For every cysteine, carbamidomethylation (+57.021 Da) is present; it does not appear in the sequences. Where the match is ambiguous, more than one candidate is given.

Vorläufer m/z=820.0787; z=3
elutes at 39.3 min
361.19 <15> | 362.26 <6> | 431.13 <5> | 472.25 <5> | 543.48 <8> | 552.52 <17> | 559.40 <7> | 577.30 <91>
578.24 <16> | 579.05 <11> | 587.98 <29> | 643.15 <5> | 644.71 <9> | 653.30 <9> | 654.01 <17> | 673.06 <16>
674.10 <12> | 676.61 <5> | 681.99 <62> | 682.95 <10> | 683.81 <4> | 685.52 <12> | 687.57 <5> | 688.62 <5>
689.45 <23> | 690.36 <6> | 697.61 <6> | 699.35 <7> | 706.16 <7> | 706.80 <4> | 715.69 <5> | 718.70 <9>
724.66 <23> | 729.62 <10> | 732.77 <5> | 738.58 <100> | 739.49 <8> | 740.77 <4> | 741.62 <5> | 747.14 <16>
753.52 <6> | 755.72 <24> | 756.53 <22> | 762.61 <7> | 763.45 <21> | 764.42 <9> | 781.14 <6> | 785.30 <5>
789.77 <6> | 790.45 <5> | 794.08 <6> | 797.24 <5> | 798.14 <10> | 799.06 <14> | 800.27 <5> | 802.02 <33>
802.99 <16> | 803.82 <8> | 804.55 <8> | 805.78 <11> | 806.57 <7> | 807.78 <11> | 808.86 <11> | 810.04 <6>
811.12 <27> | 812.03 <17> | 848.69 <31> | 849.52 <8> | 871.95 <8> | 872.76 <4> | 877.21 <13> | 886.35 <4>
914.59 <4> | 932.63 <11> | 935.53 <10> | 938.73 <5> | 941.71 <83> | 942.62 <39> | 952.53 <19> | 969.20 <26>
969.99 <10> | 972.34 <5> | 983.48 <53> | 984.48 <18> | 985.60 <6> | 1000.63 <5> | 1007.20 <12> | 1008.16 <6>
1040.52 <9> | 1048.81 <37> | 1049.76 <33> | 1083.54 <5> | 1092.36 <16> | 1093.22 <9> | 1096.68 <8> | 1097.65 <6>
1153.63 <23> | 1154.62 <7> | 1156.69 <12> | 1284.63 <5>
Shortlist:
#1 ELHRPALTNAAMGLYGGEPGFEK | good, 90%
PTMs: none | Molecular formula: C109H168N30O33S | Calculated monoisotopic mass: 2457.2111 Da | Bond coverage: 9 of 22 | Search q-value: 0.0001 | Organism: Trypanosoma brucei | Neutral mass: 2457.214 Da
Matched peaks: 552.52 b10++, 559.40 y5-H2O, 577.30 y5, 578.24 y5 iso1, 587.98 b11++, 653.30 b12++, 673.06 b13-H2O++, 681.99 b13++, 689.45 y6-NH3, 690.36 y6-NH3 iso1, 729.62 b14-H2O++, 738.58 b14++, 763.45 y7, 764.42 y7 iso1, 811.12 b15-H2O++, 848.69 b16++, 877.21 b17++, 932.63 b18-H2O++, 941.71 b18++, 983.48 y9, 984.48 y9 iso1, 1092.36 b21++, 1096.68 y10, 1097.65 y10 iso1, 1153.63 y11, 1154.62 y11 iso1, 1284.63 y12

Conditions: Biological source: Trypanosoma brucei brucei TREU927. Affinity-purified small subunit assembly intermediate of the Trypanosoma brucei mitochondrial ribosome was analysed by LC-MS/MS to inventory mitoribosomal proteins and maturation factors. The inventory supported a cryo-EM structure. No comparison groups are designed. Experimental condition: strain: TREU927; material: affinity-purified mitoribosomal small subunit assembly intermediate. The protein sample was treated with trypsin for digestion. MS used: LTQ Orbitrap Elite. Expect fragment mass errors of up to 0.5 m/z.